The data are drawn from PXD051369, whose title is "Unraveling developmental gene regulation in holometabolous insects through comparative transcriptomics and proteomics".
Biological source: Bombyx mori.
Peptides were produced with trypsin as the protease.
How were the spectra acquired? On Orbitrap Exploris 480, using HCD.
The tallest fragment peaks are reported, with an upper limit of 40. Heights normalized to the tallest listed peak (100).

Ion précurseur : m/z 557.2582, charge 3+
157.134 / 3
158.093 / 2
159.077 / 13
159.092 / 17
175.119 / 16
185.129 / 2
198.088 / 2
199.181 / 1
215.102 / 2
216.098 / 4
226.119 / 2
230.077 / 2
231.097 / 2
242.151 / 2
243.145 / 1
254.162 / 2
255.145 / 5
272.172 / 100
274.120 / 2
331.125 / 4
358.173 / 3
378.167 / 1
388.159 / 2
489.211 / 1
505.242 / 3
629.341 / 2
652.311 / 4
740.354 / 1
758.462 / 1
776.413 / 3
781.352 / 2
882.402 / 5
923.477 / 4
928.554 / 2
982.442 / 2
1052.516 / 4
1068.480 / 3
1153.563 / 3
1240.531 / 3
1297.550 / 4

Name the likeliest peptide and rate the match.
TGGDWTEFFNKDPR
ID confidence: confident
Competing matches: none

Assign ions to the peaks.
  158.093 y1-NH3+
  159.077 b2+
  159.092 immonium W
  175.119 y1+
  198.088 b3-H2O+
  216.098 b3+
  230.077 int GGD
  231.097 int TE
  243.145 int NK
  254.162 y2-H2O+
  255.145 y2-NH3+
  272.172 y2+
  331.125 b4+
  358.173 int NKD
  378.167 int TEF
  505.242 int FNKD
  629.341 y5+
  776.413 y6+
  923.477 y7+
  1052.516 y8+
  1153.563 y9+